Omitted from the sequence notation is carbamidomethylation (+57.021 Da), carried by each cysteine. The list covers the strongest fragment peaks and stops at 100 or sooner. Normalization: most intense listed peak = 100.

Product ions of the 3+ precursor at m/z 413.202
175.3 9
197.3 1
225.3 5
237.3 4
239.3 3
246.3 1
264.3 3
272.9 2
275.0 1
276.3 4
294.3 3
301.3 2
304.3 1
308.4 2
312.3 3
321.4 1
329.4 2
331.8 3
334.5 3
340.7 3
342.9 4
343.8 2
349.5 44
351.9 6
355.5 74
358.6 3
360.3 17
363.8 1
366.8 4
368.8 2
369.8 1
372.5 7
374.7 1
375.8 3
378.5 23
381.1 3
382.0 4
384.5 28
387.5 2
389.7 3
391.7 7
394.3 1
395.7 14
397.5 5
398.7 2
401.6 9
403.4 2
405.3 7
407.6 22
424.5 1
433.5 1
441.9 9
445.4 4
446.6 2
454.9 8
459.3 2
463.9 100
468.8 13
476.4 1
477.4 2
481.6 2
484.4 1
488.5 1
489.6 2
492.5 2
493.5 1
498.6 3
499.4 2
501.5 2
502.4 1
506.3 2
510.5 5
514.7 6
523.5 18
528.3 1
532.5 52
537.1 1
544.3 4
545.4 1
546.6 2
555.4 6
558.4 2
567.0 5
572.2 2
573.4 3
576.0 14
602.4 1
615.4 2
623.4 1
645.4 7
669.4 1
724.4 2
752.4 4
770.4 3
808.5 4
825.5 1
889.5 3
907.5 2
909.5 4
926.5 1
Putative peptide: SSHTYTRTER
ID confidence: 0.98
Calculated monoisotopic mass: 1236.5847 Da; Intensity explained: 60%; Cleavages seen: 4 of 9; Protein match: Filamin-C isoform X1 (FLNC, A0ABM5GLI9); Residues: 2185-2194; Species: Pogona vitticeps; Precursor neutral mass: 1236.584 Da
Ion assignments:
* 175.3 = y(1) or b(2)
* 312.3 = b(3)
* 331.8 = y(5)^2
* 349.5 = y(8)-18^3 or b(9)-18^3
* 355.5 = y(8)^3 or b(9)^3
* 378.5 = y(9)-18^3
* 384.5 = y(9)^3
* 405.3 = y(3)
* 407.6 = precursor-18^3
* 454.9 = y(7)-18^2
* 463.9 = y(7)^2
* 523.5 = b(9)-18^2 or y(8)-18^2
* 532.5 = y(8)^2 or b(9)^2
* 576.0 = y(9)^2

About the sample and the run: Source organism: Pogona vitticeps. Cleavage enzyme: trypsin. Spectra were acquired on Orbitrap Fusion Lumos. Low-resolution MS/MS; allow 0.5 m/z on fragment masses.